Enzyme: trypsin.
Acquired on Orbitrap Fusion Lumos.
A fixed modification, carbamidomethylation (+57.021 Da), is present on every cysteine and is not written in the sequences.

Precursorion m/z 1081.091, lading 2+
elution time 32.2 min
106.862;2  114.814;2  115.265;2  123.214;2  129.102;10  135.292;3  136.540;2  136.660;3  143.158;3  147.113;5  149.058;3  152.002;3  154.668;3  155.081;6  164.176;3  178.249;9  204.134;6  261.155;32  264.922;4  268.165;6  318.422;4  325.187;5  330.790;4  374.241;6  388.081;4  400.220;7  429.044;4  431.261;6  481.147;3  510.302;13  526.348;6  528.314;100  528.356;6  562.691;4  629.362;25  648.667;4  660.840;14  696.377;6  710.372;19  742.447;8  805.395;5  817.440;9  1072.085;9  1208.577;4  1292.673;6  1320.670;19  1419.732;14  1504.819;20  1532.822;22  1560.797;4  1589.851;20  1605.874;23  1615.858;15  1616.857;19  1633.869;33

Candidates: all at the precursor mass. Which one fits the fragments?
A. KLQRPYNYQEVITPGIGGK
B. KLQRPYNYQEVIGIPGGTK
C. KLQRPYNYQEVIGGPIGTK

Chosen: A (KLQRPYNYQEVITPGIGGK).

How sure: high, 99%
Assigned peaks:
147.11  y1
204.13  y2
261.16  y3
374.24  y4
431.26  y5
528.31  y6
629.36  y7
742.45  y8
526.35  b4
1320.67  b10
660.84  b10++
1419.73  b11
710.37  b11++
1532.82  b12
1633.87  b13
817.44  b13++
129.10  y1-H2O
1615.86  b13-H2O
1616.86  b13-NH3
1292.67  a10
1504.82  a12
1605.87  a13
1072.09  prec-H2O++
155.08  int(PG)
268.17  int(PGI)
325.19  int(PGIG)